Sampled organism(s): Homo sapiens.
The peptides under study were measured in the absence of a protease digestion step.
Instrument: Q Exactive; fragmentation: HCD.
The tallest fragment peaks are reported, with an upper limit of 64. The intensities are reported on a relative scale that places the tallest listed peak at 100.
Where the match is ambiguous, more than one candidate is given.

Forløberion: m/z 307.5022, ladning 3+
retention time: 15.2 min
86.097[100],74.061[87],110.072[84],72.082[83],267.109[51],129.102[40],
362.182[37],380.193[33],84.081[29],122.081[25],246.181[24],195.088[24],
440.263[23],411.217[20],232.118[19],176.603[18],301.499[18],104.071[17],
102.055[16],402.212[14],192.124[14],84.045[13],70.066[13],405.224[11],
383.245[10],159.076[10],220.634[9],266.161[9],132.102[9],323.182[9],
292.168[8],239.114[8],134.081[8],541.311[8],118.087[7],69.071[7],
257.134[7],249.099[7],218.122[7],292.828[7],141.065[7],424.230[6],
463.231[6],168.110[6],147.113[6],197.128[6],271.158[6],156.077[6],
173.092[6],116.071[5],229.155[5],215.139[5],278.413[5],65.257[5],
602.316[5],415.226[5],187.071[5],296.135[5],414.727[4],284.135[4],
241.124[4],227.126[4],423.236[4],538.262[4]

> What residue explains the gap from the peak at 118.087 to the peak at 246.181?
Peak-to-peak difference 128.094; matches lysine (K), residue mass 128.095.

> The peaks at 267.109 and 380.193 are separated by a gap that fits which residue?
Here the gap is 113.084, a match for leucine or isoleucine (L/I) with its residue mass of 113.084.

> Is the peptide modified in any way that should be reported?
Negative.

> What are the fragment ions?
imm(V) = 72.082, imm(T) = 74.061, imm(E-H2O) = 84.045, imm(K-NH3) = 84.081, imm(L/I) = 86.097, imm(E) = 102.055, imm(H) = 110.072, y1 = 118.087, int(TG-H2O) = 141.065, int(TG) = 159.076, y3²⁺ = 192.124, int(GH) = 195.088, int(LT-H2O) = 197.128, int(LT) = 215.139, y4²⁺ = 220.634, y2-NH3 = 229.155, b4-H2O²⁺ = 232.118, a2 = 239.114, b4²⁺ = 241.124, y2 = 246.181, b2-H2O = 249.099, int(HK) = 266.161, b2 = 267.109, y5²⁺ = 271.158, int(TGH) = 296.135, precursor-H2O³⁺ = 301.499, int(GHK) = 323.182, b3-H2O = 362.182, b3 = 380.193, b7²⁺ = 402.212, y4-NH3 = 423.236, int(TGHK) = 424.230, y4 = 440.263, b4-H2O = 463.231, b5 = 538.262, y5 = 541.311

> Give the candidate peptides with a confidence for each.
  HELTGHKV	99%